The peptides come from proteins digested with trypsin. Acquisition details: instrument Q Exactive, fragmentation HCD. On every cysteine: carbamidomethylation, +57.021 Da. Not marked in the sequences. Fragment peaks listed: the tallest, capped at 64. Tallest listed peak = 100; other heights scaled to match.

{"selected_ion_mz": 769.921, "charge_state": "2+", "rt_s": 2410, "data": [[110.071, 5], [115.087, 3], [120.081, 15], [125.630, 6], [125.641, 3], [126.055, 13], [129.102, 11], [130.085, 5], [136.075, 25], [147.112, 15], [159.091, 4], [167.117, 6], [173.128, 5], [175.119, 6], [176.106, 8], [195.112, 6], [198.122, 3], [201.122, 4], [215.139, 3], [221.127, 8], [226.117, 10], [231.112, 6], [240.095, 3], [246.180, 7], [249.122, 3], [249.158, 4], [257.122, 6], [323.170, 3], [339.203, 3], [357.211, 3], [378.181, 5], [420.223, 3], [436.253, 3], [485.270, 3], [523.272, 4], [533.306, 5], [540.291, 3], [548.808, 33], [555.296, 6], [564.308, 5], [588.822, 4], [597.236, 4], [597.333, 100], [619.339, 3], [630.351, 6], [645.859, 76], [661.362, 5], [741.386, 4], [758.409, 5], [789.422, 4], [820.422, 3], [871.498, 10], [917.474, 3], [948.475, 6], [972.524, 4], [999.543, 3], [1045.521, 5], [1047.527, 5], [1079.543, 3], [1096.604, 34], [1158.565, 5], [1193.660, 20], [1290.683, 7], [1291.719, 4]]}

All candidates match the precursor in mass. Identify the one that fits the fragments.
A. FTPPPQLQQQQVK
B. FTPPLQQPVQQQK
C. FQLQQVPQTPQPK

Candidate A: FTPPPQLQQQQVK. Matching b and y ions: 13 for A, 8 for B and 1 for C.

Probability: 0.99
Peak assignments: 147.11 -> y1; 246.18 -> y2; 630.35 -> y5; 758.41 -> y6; 871.50 -> y7; 436.25 -> y7++; 999.54 -> y8; 1096.60 -> y9; 548.81 -> y9++; 1193.66 -> y10; 597.33 -> y10++; 645.86 -> y11++; 249.12 -> b2; 129.10 -> y1-H2O; 130.09 -> y1-NH3; 357.21 -> y3-NH3; 485.27 -> y4-NH3; 741.39 -> y6-NH3; 588.82 -> y10-NH3++; 231.11 -> b2-H2O; 221.13 -> a2; 167.12 -> internal PP-CO; 195.11 -> internal PP; 198.12 -> internal PQ-CO; 226.12 -> internal PQ; 257.12 -> internal QQ; 323.17 -> internal PPQ; 339.20 -> internal PQL; 420.22 -> internal PPPQ; 533.31 -> internal PPPQL; 564.31 -> internal PPQLQ; 661.36 -> internal PPPQLQ; 120.08 -> Imm-F